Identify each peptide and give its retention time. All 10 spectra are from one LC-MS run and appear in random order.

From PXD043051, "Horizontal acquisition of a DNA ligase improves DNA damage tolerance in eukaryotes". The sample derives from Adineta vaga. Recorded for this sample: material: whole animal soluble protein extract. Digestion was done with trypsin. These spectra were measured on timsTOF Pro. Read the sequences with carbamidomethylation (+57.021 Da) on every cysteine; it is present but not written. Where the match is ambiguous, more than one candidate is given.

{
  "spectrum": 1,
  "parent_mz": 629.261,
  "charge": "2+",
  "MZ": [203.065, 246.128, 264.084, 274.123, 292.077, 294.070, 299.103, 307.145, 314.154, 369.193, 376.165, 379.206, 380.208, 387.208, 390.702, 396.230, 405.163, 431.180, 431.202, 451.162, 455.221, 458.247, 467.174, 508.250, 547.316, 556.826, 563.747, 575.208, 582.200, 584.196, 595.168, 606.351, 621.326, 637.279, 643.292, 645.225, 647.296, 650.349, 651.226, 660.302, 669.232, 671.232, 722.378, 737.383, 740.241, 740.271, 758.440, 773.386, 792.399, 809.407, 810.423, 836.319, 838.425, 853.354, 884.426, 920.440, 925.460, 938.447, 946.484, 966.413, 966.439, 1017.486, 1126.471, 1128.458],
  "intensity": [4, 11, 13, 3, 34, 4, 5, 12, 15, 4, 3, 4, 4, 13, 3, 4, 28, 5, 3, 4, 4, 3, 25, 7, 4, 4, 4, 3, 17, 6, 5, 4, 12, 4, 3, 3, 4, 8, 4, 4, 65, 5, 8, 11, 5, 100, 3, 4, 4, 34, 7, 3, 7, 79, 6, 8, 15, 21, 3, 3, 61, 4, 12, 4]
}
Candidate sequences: {"MCLLASDCCK": "99%"}
Fragment matches:
int SD	203.07
int CL-CO	246.13
a2	264.08
int CL	274.12
b2	292.08
y2	307.15
int CLL	387.21
b3	405.16
int CLLA	458.25
y3	467.17
y4	582.20
y5-H2O	651.23
y5	669.23
y6	740.27
y7	853.35
y8	966.44
y9	1126.47
Elution time: 32.7 minutes

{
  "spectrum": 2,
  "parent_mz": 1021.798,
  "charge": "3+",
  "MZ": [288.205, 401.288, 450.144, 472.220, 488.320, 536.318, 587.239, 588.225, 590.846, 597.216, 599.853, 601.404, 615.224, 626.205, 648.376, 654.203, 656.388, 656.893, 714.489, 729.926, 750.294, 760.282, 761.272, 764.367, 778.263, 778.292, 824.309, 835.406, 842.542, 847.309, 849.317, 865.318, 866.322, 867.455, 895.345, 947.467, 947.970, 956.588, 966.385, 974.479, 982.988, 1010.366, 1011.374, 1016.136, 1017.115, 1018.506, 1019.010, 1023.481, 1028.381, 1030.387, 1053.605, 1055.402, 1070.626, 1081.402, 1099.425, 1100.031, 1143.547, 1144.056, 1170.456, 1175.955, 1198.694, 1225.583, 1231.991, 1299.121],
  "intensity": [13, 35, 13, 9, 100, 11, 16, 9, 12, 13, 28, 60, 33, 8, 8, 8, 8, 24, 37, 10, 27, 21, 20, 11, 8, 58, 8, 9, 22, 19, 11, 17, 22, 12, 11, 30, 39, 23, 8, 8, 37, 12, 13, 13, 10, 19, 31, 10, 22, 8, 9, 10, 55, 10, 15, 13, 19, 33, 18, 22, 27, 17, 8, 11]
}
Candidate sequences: {"GCSYFYSYAACCDFLQNNQLLSIIR": "99%"}
Fragment matches:
y2	288.21
y3	401.29
b4-H2O	450.14
y4	488.32
y10-H2O++	590.85
b5-H2O	597.22
y10++	599.85
y5	601.40
b5	615.22
y11++	656.39
y6	714.49
y12++	729.93
a6	750.29
b6-H2O	760.28
b6	778.29
y7	842.54
b7-H2O	847.31
b7	865.32
y14++	867.46
y15++	947.47
y15++ isotope	947.97
y8	956.59
y16-NH3++	974.48
y16++	982.99
b8-H2O	1010.37
b8-H2O isotope	1011.37
y17++	1018.51
y17++ isotope	1019.01
b8	1028.38
y9-NH3	1053.61
y9	1070.63
b9-H2O	1081.40
b9	1099.43
y18++	1100.03
y19++	1143.55
y19++ isotope	1144.06
b10	1170.46
y10	1198.69
Elution time: 95.1 minutes

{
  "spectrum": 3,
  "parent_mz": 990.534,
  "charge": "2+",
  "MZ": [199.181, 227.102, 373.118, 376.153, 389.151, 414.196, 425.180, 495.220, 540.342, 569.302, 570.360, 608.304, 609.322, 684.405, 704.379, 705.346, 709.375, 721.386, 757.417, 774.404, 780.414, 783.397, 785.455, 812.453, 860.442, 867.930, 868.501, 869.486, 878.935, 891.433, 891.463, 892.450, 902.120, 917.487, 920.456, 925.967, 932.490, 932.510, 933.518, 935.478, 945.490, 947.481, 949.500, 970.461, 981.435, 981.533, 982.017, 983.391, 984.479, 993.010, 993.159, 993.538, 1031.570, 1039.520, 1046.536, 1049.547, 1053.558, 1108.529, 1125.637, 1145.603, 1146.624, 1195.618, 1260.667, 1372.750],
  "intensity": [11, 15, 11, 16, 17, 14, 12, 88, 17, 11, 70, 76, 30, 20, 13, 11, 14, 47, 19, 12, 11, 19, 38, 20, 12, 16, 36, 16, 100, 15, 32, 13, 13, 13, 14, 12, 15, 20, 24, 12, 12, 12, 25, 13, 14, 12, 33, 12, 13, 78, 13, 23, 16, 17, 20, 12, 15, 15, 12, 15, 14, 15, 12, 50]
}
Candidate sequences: {"DELHILNNVFTNPNVLK": "99%"}
Fragment matches:
b4	495.22
y5	570.36
b5	608.30
y6	684.41
b6	721.39
y7	785.46
y15++	868.50
b16++	917.49
y8	932.51
precursor-H2O++	981.53
precursor-NH3++	982.02
y9	1031.57
b10	1195.62
y12	1372.75
Elution time: 78.1 minutes

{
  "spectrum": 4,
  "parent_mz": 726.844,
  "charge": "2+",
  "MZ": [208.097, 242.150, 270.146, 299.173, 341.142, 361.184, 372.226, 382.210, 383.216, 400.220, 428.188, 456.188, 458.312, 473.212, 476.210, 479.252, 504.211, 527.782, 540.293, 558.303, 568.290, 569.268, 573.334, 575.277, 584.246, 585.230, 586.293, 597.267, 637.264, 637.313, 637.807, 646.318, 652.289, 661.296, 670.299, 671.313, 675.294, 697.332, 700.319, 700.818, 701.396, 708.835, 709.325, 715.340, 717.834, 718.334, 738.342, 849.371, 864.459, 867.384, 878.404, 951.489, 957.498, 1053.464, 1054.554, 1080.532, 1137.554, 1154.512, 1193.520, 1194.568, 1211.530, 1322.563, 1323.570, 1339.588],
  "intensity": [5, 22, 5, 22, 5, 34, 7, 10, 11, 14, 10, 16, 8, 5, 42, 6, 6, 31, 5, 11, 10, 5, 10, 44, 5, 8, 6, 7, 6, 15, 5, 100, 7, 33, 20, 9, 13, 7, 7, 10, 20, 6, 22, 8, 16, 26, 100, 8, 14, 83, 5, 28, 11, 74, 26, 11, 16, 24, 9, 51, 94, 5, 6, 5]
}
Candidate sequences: {"LQGTWEYVDGER": "99%"}
Fragment matches:
b2	242.15
b3	299.17
y3	361.18
a4	372.23
b4-H2O	382.21
b4	400.22
int QGTW	473.21
y4	476.21
a5	558.30
b5-H2O	568.29
b5-NH3	569.27
y5	575.28
b5	586.29
y10-H2O++	597.27
y11-H2O++	661.30
y11++	670.30
b6-H2O	697.33
b6	715.34
precursor-H2O++	717.83
precursor-NH3++	718.33
y6	738.34
y7-H2O	849.37
y7	867.38
b7	878.40
y8	1053.46
y9	1154.51
y10-H2O	1193.52
y10	1211.53
y11-NH3	1322.56
y11-NH3 isotope	1323.57
y11	1339.59
Elution time: 44.6 minutes

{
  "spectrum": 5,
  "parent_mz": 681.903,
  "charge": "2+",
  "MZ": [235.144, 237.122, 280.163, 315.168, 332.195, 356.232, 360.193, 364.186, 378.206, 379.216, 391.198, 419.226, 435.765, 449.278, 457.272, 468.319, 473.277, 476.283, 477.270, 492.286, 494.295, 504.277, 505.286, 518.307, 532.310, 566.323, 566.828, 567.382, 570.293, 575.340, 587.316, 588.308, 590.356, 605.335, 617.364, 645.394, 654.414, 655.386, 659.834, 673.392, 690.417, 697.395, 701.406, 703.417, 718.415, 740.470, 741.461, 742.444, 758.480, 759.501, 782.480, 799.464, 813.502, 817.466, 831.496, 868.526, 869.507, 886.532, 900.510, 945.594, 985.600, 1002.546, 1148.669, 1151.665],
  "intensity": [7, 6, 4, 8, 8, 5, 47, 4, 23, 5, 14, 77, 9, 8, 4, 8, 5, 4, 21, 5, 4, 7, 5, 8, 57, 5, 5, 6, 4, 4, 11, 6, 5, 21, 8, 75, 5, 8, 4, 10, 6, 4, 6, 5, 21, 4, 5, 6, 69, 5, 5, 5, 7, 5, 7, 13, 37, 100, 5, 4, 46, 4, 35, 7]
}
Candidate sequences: {"LTYVQLLLSQGK": "99%"}
Fragment matches:
y3-NH3	315.17
y3	332.20
b3-H2O	360.19
int TYV	364.19
b3	378.21
int YVQ	391.20
y4	419.23
a4	449.28
int QLLL	468.32
b4	477.27
y5	532.31
y10-NH3++	566.32
y10-NH3++ isotope	566.83
b5-H2O	587.32
b5-NH3	588.31
b5	605.34
y6	645.39
precursor-NH3++	673.39
a6	690.42
b6	718.42
y7-H2O	740.47
y7-NH3	741.46
y7	758.48
b7-H2O	813.50
b7	831.50
y8-H2O	868.53
y8-NH3	869.51
y8	886.53
y9	985.60
y10	1148.67
Elution time: 73.0 minutes

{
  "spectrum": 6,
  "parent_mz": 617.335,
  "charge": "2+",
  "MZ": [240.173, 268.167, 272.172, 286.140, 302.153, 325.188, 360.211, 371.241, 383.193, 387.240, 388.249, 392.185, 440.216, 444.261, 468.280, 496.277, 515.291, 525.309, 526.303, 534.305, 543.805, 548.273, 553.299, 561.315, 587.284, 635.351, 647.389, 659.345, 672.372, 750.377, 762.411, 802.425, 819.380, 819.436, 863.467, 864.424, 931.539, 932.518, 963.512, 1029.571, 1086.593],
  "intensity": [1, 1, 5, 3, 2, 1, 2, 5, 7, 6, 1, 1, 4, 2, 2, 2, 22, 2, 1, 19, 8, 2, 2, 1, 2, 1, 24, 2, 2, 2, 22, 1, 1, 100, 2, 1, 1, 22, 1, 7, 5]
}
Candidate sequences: {"FGPIGDIYVPR": "99%"}
Fragment matches:
int GPI	268.17
y2	272.17
int IGD	286.14
b3	302.15
int GPIG	325.19
y3	371.24
int PIGD	383.19
int DIY	392.19
int PIGDI	496.28
y9++	515.29
y4	534.31
y10++	543.81
b6	587.28
y5	647.39
int PIGDIY	659.35
y6	762.41
y7	819.44
y8	932.52
y9	1029.57
y10	1086.59
Elution time: 66.0 minutes

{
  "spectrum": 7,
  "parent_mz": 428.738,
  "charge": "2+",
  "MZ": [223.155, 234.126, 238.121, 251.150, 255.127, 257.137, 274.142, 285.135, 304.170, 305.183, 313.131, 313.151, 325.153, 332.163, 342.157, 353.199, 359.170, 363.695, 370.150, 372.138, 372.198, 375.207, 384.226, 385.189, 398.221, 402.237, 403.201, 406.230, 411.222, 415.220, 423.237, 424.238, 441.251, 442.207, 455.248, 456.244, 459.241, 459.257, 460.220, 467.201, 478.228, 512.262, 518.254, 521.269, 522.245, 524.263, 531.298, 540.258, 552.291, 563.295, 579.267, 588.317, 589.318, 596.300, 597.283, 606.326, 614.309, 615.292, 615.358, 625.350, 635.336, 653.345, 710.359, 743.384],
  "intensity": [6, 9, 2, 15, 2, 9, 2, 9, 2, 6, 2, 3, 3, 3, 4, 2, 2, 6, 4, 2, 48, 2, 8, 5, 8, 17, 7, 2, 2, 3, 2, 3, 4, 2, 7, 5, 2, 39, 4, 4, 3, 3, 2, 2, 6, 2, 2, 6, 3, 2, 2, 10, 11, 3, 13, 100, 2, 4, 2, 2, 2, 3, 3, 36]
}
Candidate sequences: {"IHFGPTGK": "99%"}
Fragment matches:
a2	223.16
b2	251.15
int HF	285.14
y3	305.18
int GPTG	313.15
int HFG	342.16
y7++	372.20
y4-H2O	384.23
b3	398.22
y4	402.24
int FGPT	403.20
y5-H2O	441.25
b4	455.25
y5	459.26
b5	552.29
y6-H2O	588.32
y6	606.33
a6	625.35
b6-H2O	635.34
b6	653.35
b7	710.36
y7	743.38
Elution time: 11.7 minutes

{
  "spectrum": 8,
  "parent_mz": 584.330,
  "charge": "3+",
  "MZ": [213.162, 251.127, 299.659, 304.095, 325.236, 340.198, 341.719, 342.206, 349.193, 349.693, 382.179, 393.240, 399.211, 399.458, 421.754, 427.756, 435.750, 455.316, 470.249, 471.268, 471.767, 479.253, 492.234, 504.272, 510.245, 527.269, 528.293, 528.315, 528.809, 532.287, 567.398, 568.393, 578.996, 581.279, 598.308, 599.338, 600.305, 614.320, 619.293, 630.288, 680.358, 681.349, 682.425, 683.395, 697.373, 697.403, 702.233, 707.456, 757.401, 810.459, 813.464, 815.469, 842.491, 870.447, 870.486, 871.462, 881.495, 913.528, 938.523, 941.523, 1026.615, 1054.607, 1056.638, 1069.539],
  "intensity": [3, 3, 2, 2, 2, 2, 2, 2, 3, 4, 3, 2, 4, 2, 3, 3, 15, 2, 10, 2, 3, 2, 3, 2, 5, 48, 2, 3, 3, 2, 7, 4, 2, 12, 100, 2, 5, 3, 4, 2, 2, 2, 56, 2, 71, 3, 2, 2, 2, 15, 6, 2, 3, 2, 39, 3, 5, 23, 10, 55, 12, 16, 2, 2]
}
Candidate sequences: {"RLIALDMGALVAGASHR": "99%"}
Fragment matches:
int LV	213.16
y6++	299.66
int DMG	304.10
b6++	341.72
y7++	349.19
y3-NH3	382.18
y3	399.21
b8++	435.75
y4	470.25
b9++	471.27
y5-NH3	510.25
y5	527.27
b5	567.40
y6-NH3	581.28
y6	598.31
y7-NH3	680.36
b6	682.43
y7	697.37
y8	810.46
b7	813.46
a8	842.49
b8	870.49
y9	881.50
a9	913.53
y10	938.52
b9	941.52
a10	1026.62
b10	1054.61
Elution time: 64.0 minutes

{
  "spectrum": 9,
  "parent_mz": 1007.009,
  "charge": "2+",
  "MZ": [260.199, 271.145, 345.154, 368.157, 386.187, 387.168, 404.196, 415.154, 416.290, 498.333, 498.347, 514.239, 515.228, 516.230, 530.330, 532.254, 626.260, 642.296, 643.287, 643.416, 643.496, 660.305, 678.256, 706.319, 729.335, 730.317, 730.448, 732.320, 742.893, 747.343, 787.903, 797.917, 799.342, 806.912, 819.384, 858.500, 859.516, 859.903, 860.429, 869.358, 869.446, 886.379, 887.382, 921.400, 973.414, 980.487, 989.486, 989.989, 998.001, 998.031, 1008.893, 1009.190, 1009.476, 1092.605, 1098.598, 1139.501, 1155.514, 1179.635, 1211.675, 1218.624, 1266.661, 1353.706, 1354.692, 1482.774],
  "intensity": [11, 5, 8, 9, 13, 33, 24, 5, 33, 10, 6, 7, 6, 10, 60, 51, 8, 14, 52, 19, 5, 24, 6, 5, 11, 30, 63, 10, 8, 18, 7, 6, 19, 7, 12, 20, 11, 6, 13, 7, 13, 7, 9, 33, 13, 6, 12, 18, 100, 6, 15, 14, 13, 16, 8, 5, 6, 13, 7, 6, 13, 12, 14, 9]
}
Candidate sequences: {"QFQQQSSSSFQSINGVLK": "99%"}
Fragment matches:
y2	260.20
b3-H2O	386.19
b3-NH3	387.17
b3	404.20
y4	416.29
b4-H2O	514.24
b4-NH3	515.23
y5	530.33
b4	532.25
b5-H2O	642.30
b5-NH3	643.29
y6	643.42
b5	660.31
b6-H2O	729.34
b6-NH3	730.32
y7	730.45
b6	747.34
y8	858.50
y16-H2O++	860.43
y16++	869.45
b8	921.40
precursor-H2O++	998.00
y10	1092.61
b10	1155.51
y11	1179.64
y12	1266.66
y13	1353.71
Elution time: 52.7 minutes

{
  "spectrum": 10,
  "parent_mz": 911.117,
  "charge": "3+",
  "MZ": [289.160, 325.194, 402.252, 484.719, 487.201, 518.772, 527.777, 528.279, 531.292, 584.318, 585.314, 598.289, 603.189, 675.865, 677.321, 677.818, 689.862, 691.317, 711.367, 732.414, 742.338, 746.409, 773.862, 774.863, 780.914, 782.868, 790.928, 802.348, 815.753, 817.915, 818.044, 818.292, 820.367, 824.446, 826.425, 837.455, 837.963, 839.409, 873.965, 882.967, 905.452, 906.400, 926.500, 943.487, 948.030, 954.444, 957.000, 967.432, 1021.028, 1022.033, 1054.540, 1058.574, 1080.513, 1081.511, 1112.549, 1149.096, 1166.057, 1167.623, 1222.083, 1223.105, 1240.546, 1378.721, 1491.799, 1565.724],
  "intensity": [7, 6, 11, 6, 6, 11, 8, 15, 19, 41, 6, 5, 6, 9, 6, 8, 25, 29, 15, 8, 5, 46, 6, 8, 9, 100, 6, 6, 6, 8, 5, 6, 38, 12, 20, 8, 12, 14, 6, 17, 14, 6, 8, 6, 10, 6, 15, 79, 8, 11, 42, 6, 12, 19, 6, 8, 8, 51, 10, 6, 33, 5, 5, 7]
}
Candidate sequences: {"KPEDQILTELPNICLFECELNR": "99%"}
Fragment matches:
y2	289.16
y3	402.25
b9-H2O++	518.77
b9++	527.78
y4	531.29
b10++	584.32
b5	598.29
y10++	677.32
y10++ isotope	677.82
b12++	689.86
y5	691.32
b6	711.37
b13++	746.41
y12-H2O++	773.86
y12++	782.87
y6-H2O	802.35
b14-NH3++	817.92
y6	820.37
b7	824.45
b14++	826.43
y13++	839.41
b15-H2O++	873.97
b15++	882.97
precursor-NH3+++	905.45
y15++	954.44
y7	967.43
b17++	1021.03
b9	1054.54
y8	1080.51
b10	1167.62
b20++	1222.08
y9	1240.55
b12	1378.72
b13	1491.80
Elution time: 90.8 minutes